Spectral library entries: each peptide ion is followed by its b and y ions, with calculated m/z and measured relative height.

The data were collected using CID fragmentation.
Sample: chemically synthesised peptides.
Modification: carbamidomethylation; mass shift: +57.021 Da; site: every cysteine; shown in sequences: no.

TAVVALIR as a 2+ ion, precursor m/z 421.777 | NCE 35
(173.092, 50%) "b2",(175.119, 5%) "y1",(272.160, 46%) "b3",(288.203, 14%) "y2",(335.734, 37%) "y6²⁺",(371.229, 28%) "b4",(401.287, 22%) "y3",(442.266, 13%) "b5",(472.324, 66%) "y4",(555.350, 9%) "b6"
(571.393, 100%) "y5",(668.434, 5%) "b7",(670.461, 99%) "y6",(741.498, 1%) "y7"

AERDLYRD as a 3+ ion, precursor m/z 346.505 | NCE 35
(134.045, 2%) "y1",(201.087, 11%) "b2",(227.108, 14%) "y3²⁺",(236.611, 27%) "b4²⁺",(283.650, 14%) "y4²⁺",(290.146, 18%) "y2",(293.153, 34%) "b5²⁺",(357.188, 5%) "b3",(419.214, 61%) "y6²⁺",(453.209, 100%) "y3"
(472.215, 18%) "b4",(483.736, 75%) "y7²⁺",(566.293, 7%) "y4",(585.299, 7%) "b5"

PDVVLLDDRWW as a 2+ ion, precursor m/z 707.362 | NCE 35
(205.097, 3%) "y1",(213.087, 16%) "b2",(312.155, 43%) "b3",(391.176, 9%) "y2",(411.224, 37%) "b4",(445.711, 1%) "y6²⁺",(502.253, 1%) "y7²⁺",(512.277, 15%) "b9²⁺",(524.308, 49%) "b5",(547.278, 15%) "y3"
(551.788, 5%) "y8²⁺",(601.322, 4%) "y9²⁺",(605.317, 53%) "b10²⁺",(637.392, 50%) "b6",(658.835, 12%) "y10²⁺",(662.305, 48%) "y4",(752.419, 23%) "b7",(777.331, 92%) "y5",(867.446, 10%) "b8",(890.416, 100%) "y6"
(1003.500, 96%) "y7",(1023.547, 36%) "b9",(1102.568, 35%) "y8",(1201.636, 11%) "y9",(1209.626, 37%) "b10",(1316.663, 2%) "y10"

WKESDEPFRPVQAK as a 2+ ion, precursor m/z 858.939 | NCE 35
(315.182, 11%) "b2",(346.208, 3%) "y3",(444.224, 18%) "b3",(445.277, 4%) "y4",(471.780, 4%) "y8²⁺",(510.227, 1%) "b8²⁺",(531.256, 4%) "b4",(536.301, 5%) "y9²⁺",(542.330, 27%) "y5",(588.278, 2%) "b9²⁺"
(593.814, 1%) "y10²⁺",(637.330, 7%) "y11²⁺",(646.283, 53%) "b5",(686.338, 4%) "b11²⁺",(698.431, 22%) "y6",(701.852, 33%) "y12²⁺",(750.367, 24%) "b12²⁺",(765.899, 31%) "y13²⁺",(775.326, 25%) "b6",(785.886, 35%) "b13²⁺"
(845.499, 7%) "y7",(872.378, 1%) "b7",(942.552, 97%) "y8",(1019.447, 10%) "b8",(1071.595, 100%) "y9",(1175.548, 33%) "b9",(1186.621, 15%) "y10",(1272.601, 3%) "b10",(1273.654, 38%) "y11",(1371.669, 17%) "b11"
(1402.696, 45%) "y12",(1499.728, 9%) "b12",(1530.791, 2%) "y13",(1570.765, 4%) "b13"